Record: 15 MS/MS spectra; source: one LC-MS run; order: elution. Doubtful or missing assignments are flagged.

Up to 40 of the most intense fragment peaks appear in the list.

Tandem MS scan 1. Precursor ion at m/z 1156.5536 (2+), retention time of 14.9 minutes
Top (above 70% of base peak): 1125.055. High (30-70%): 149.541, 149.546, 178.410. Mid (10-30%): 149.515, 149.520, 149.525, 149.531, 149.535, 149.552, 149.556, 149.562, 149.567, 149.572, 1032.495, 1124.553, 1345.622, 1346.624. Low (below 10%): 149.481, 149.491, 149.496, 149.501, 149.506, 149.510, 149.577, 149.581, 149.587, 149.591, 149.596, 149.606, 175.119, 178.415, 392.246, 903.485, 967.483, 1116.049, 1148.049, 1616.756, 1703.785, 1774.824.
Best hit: [+304.2071]-SM[+15.9949]ASGGGVPTDEEQATGLER 0.60
What each peak is: y1 = 175.119; y9 = 1032.495; y12 = 1345.622; b1 = 392.246; b8 = 967.483; b8-CH4SO = 903.485; parent-CH4SO²⁺ = 1124.553; parent-NH3²⁺ = 1148.049; y12 iso1 = 1346.624

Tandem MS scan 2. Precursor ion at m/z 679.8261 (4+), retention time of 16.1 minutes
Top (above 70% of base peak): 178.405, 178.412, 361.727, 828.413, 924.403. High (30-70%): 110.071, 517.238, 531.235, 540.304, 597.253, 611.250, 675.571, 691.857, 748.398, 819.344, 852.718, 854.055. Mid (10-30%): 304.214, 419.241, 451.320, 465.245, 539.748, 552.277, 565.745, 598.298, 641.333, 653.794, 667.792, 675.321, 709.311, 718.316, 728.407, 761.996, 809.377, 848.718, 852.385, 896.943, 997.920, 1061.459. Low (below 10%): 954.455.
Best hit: [+304.2071]-C[+57.0215]SQEDHC[+57.0215]LTSDLEDDRK[+304.2071] 0.99
Monoisotopic mass: 2715.2725 Da | Share of listed intensity explained: 68% | Bond coverage: 13 of 16
What each peak is: y1 = 451.320; y2²⁺ = 304.214; y3²⁺ = 361.727; y4²⁺ = 419.241; y6²⁺ = 540.304; y8²⁺ = 641.333; y9²⁺ = 691.857; y10²⁺ = 748.398; y11²⁺ = 828.413; y12²⁺ = 896.943; y12³⁺ = 598.298; y13²⁺ = 954.455; b1 = 465.245; b2 = 552.277; b4 = 809.377; b5 = 924.403; b6 = 1061.459; b6²⁺ = 531.235; b7²⁺ = 611.250; b8²⁺ = 667.792; b9²⁺ = 718.316; b11²⁺ = 819.344; b14²⁺ = 997.920; b9-H2O²⁺ = 709.311; parent-H2O⁴⁺ = 675.321; parent-NH3⁴⁺ = 675.571; immonium H = 110.071

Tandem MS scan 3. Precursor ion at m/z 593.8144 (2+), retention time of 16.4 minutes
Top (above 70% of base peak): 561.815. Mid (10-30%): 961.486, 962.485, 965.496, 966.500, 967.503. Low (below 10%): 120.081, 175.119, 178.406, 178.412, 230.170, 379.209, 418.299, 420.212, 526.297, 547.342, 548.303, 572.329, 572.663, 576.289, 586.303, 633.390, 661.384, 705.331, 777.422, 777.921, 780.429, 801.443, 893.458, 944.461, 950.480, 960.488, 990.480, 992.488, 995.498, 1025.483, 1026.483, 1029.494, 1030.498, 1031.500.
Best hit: [+304.2071]-LENM[+15.9949]GFR 0.90
Monoisotopic mass: 1185.6137 Da | Share of listed intensity explained: 47% | Bond coverage: 5 of 6
What each peak is: y1 = 175.119; y3 = 379.209; b1 = 418.299; b2 = 547.342; b3 = 661.384; y5-CH4SO = 576.289; y6-CH4SO = 705.331; b5-CH4SO = 801.443; a3 = 633.390; parent-CH4SO²⁺ = 561.815; immonium F = 120.081

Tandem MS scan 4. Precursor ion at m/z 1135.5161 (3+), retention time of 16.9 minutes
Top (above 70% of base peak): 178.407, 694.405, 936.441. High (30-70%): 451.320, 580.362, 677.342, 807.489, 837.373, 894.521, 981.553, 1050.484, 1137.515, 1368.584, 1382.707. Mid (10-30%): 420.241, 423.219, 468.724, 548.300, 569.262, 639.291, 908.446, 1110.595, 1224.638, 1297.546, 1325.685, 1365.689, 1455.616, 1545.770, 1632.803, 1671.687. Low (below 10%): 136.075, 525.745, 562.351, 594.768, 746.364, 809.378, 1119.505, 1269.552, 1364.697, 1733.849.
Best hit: [+304.2071]-DQEC[+57.0215]VNSC[+57.0215]ASSETSYGTNESSLNEK[+304.2071] 0.99
Monoisotopic mass: 3403.5277 Da | Share of listed intensity explained: 83% | Bond coverage: 23 of 24
What each peak is: y1 = 451.320; y2 = 580.362; y3 = 694.405; y4 = 807.489; y5 = 894.521; y6 = 981.553; y7 = 1110.595; y8 = 1224.638; y9 = 1325.685; y10 = 1382.707; y11 = 1545.770; y12 = 1632.803; y13 = 1733.849; b1 = 420.241; b2 = 548.300; b3 = 677.342; b4 = 837.373; b5 = 936.441; b6 = 1050.484; b7 = 1137.515; b8 = 1297.546; b9 = 1368.584; b10 = 1455.616; b12 = 1671.687; y2-H2O = 562.351; y10-H2O = 1364.697; y10-NH3 = 1365.689; b7-H2O = 1119.505; a4 = 809.378; a5 = 908.446; a8 = 1269.552; immonium Y = 136.075

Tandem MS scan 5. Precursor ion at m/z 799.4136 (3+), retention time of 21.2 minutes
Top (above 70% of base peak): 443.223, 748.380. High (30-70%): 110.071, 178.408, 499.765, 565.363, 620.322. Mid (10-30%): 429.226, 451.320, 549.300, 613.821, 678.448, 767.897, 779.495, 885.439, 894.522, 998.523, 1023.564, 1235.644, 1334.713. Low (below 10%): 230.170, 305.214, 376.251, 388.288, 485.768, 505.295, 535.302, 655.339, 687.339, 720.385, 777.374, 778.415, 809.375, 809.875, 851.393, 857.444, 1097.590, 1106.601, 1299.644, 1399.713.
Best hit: [+304.2071]-AEDQHLVEM[+15.9949]EDTLNK[+304.2071] 0.99
Monoisotopic mass: 2395.2186 Da | Share of listed intensity explained: 82% | Bond coverage: 14 of 14
What each peak is: y1 = 451.320; y2 = 565.363; y3 = 678.448; y4 = 779.495; y5 = 894.522; y6 = 1023.564; y8 = 1299.644; b1 = 376.251; b2 = 505.295; b3 = 620.322; b4 = 748.380; b5 = 885.439; b5²⁺ = 443.223; b6 = 998.523; b6²⁺ = 499.765; b7 = 1097.590; b7²⁺ = 549.300; b8²⁺ = 613.821; b9²⁺ = 687.339; b11²⁺ = 809.375; y7-CH4SO = 1106.601; y8-CH4SO = 1235.644; y9-CH4SO = 1334.713; a4 = 720.385; a5 = 857.444; immonium H = 110.071; intact tag = 305.214; b11²⁺ iso1 = 809.875

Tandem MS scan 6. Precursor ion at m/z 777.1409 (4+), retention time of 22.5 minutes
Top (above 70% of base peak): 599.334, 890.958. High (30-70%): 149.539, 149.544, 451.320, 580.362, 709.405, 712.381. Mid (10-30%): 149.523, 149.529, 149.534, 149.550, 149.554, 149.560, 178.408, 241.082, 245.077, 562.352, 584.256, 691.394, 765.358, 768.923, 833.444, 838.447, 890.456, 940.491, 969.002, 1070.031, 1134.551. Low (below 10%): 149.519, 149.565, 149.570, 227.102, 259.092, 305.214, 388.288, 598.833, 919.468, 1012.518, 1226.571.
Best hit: [+304.2071]-ESEDK[+304.2071]PEIEDVGSDEEEEK[+304.2071] 0.99
Monoisotopic mass: 3104.5343 Da | Share of listed intensity explained: 73% | Bond coverage: 14 of 18
What each peak is: y1 = 451.320; y2 = 580.362; y3 = 709.405; y4 = 838.447; y8 = 1226.571; b4 = 765.358; b5²⁺ = 599.334; b7²⁺ = 712.381; b8²⁺ = 768.923; b9²⁺ = 833.444; b10²⁺ = 890.958; b11²⁺ = 940.491; b12²⁺ = 969.002; b13²⁺ = 1012.518; b14²⁺ = 1070.031; b15²⁺ = 1134.551; y2-H2O = 562.352; y3-H2O = 691.394; internal-PE = 227.102; internal-EE-H2O = 241.082; internal-ED = 245.077; internal-EE = 259.092; internal-PEIED = 584.256; intact tag = 305.214

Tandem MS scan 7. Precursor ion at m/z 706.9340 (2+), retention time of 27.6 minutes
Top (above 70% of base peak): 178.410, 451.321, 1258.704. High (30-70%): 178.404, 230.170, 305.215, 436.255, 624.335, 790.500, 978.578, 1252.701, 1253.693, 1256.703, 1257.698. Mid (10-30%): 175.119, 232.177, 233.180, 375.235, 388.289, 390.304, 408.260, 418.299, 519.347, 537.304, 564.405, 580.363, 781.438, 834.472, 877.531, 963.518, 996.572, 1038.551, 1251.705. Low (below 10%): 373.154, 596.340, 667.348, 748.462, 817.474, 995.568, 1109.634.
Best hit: [+304.2071]-ITITNDK[+304.2071] 0.55
What each peak is: y1 = 451.321; y4 = 781.438; y6 = 995.568; b1 = 418.299; b2 = 519.347; a1 = 390.304; intact tag = 305.215

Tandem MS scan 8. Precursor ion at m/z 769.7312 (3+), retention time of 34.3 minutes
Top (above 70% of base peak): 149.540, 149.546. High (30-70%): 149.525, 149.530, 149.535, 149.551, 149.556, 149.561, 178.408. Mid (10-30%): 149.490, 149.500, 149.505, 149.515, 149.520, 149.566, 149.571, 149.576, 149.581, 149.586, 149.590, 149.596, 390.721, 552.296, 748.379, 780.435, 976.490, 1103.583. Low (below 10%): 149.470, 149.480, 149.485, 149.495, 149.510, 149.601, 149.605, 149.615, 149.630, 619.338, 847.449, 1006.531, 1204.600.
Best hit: [+304.2071]-GAADEVEVEPPEPPGPVASR 0.90
Monoisotopic mass: 2306.1715 Da | Share of listed intensity explained: 18% | Bond coverage: 7 of 19
What each peak is: y8 = 780.435; y8²⁺ = 390.721; y10 = 1006.531; y11 = 1103.583; y11²⁺ = 552.296; b4 = 619.338; b5 = 748.379; b6 = 847.449; b7 = 976.490; b9 = 1204.600

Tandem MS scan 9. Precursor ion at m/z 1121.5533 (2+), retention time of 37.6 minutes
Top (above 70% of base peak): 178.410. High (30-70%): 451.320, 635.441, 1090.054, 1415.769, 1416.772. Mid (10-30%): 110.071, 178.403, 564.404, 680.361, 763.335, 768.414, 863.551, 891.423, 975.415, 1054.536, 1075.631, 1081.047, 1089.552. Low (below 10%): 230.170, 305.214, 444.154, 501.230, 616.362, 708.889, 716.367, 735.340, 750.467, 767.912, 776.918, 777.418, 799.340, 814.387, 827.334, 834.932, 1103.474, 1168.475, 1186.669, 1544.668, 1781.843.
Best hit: [+42.0106]-M[+15.9949]NGTLDHPDQPDLDAIK[+304.2071] 0.99
Monoisotopic mass: 2241.0908 Da | Share of listed intensity explained: 52% | Bond coverage: 8 of 16
What each peak is: y1 = 451.320; y2 = 564.404; y3 = 635.441; y4 = 750.467; y5 = 863.551; y7 = 1075.631; y10 = 1415.769; y11²⁺ = 776.918; b7 = 827.334; y8-NH3 = 1186.669; y11-H2O²⁺ = 767.912; b4-H2O = 444.154; b7-CH4SO = 763.335; b9-CH4SO = 975.415; b10-CH4SO = 1103.474; a7 = 799.340; parent-CH4SO²⁺ = 1089.552; immonium H = 110.071; intact tag = 305.214; y11-H2O²⁺ iso1 = 768.414; y11²⁺ iso1 = 777.418; y10 iso1 = 1416.772

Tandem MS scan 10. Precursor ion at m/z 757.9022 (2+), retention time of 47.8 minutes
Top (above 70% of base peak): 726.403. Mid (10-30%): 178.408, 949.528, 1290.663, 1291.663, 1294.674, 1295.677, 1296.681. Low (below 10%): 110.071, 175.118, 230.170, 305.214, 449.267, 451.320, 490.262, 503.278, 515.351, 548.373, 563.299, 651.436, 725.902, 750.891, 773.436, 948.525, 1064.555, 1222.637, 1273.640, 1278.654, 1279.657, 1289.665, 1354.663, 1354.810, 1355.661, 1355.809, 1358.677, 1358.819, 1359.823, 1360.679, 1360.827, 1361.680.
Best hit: [+304.2071]-M[+15.9949]DASLGNLFAR 0.60
What each peak is: y1 = 175.118; y9 = 948.525; y7-NH3 = 773.436; b2-CH4SO = 503.278; parent-CH4SO²⁺ = 725.902; intact tag = 305.214

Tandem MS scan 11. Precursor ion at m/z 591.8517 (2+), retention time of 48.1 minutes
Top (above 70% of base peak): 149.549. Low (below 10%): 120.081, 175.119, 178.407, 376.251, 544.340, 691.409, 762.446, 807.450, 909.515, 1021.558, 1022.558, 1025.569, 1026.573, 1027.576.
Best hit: [+304.2071]-APAFAFVR 0.90
Monoisotopic mass: 1181.6882 Da | Share of listed intensity explained: 11% | Bond coverage: 6 of 7
What each peak is: y1 = 175.119; y7 = 807.450; b1 = 376.251; b3 = 544.340; b4 = 691.409; b5 = 762.446; b6 = 909.515; immonium F = 120.081

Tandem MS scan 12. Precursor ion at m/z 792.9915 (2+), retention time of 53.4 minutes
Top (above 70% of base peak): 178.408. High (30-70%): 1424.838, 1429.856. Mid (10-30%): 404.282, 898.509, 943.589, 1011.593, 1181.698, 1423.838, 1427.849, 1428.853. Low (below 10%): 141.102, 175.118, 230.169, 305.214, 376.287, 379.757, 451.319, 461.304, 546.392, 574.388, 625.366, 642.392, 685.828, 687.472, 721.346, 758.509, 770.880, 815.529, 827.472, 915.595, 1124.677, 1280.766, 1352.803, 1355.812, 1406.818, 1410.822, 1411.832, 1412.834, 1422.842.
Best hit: [+304.2071]-VGLLAGQPAVTVR 0.99
Monoisotopic mass: 1583.9684 Da | Share of listed intensity explained: 35% | Bond coverage: 8 of 12
What each peak is: y1 = 175.118; y6 = 642.392; y8 = 827.472; y9 = 898.509; y10 = 1011.593; y11 = 1124.677; y12 = 1181.698; b1 = 404.282; b2 = 461.304; b3 = 574.388; b4 = 687.472; b5 = 758.509; b6 = 815.529; b7 = 943.589; y6-NH3 = 625.366; a1 = 376.287; a3 = 546.392; a7 = 915.595; intact tag = 305.214

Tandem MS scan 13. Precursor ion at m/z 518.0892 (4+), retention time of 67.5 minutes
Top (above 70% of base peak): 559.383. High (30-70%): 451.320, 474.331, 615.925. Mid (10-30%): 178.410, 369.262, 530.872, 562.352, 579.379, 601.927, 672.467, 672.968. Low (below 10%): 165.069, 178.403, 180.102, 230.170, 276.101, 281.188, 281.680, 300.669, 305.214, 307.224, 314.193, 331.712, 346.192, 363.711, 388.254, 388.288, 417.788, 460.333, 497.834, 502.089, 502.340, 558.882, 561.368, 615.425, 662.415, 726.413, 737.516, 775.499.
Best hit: [+304.2071]-K[+304.2071]PIIGILM[+15.9949]QK[+304.2071] 0.99
Monoisotopic mass: 2068.3264 Da | Share of listed intensity explained: 79% | Bond coverage: 9 of 9
What each peak is: y1 = 451.320; y2 = 579.379; y3 = 726.413; y3²⁺ = 363.711; b1 = 737.516; b1²⁺ = 369.262; b2²⁺ = 417.788; b3²⁺ = 474.331; b4²⁺ = 530.872; b5²⁺ = 559.383; b6²⁺ = 615.925; b7²⁺ = 672.467; y2-H2O = 561.368; y2-NH3 = 562.352; y2-NH3²⁺ = 281.680; y3-CH4SO = 662.415; y3-CH4SO²⁺ = 331.712; y4-CH4SO = 775.499; parent-CH4SO⁴⁺ = 502.089; internal-M[+15.9949]Q = 276.101; intact tag = 305.214; parent-CH4SO⁴⁺ iso1 = 502.340; b7²⁺ iso1 = 672.968

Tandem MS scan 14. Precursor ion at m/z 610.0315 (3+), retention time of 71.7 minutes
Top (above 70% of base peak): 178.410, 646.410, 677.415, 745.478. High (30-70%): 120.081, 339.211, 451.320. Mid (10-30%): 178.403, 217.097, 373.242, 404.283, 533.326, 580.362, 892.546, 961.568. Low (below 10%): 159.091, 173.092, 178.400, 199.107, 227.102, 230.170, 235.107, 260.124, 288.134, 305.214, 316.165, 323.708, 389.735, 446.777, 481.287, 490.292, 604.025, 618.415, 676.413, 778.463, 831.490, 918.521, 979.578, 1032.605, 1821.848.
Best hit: [+304.2071]-VELVFSATPEK[+304.2071] 0.99
Monoisotopic mass: 1827.0639 Da | Share of listed intensity explained: 78% | Bond coverage: 10 of 10
What each peak is: y1 = 451.320; y2 = 580.362; y3 = 677.415; y3²⁺ = 339.211; y4 = 778.463; y4²⁺ = 389.735; b1 = 404.283; b2 = 533.326; b3 = 646.410; b4 = 745.478; b5 = 892.546; b6 = 979.578; y5-H2O = 831.490; y6-H2O = 918.521; b6-H2O = 961.568; b7-H2O = 1032.605; a3 = 618.415; parent-H2O³⁺ = 604.025; internal-AT = 173.092; internal-TP = 199.107; internal-FS-H2O = 217.097; internal-PE = 227.102; internal-FS = 235.107; internal-SAT = 260.124; immonium F = 120.081; intact tag = 305.214

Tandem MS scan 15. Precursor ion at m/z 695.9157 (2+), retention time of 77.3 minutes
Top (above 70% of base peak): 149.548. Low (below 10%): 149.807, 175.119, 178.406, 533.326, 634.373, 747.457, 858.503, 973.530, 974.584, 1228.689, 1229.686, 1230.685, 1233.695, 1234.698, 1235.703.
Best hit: [+304.2071]-LDTILNLER 0.90
Monoisotopic mass: 1389.8152 Da | Share of listed intensity explained: 9% | Bond coverage: 6 of 8
What each peak is: y1 = 175.119; y7 = 858.503; y8 = 973.530; b2 = 533.326; b3 = 634.373; b4 = 747.457; b6 = 974.584

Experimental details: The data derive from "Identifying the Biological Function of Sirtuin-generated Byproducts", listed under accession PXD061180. The material is from Homo sapiens. The study asks whether O-acetyl-ADP-ribose, a byproduct of sirtuin deacetylation, and related metabolites bind proteins. HCT116 cell lysates were treated with water or each metabolite, heated over a temperature gradient, and the soluble proteome was quantified in one TMTpro multiplex using a proteome integral solubility (PISA) assay. The runs are basic reversed-phase fractions of that single multiplex. Recorded for this sample: strain: HCT116; material: cell lysate; extract: soluble fraction after 48-58 °C heat gradient; multiplexed treatments: water control, O-acetyl-ADP-ribose, ADP-ribose, nicotinamide, NAD, AMP (1 mM each). Protease: trypsin. How were the spectra acquired? On Orbitrap Fusion Lumos, using HCD.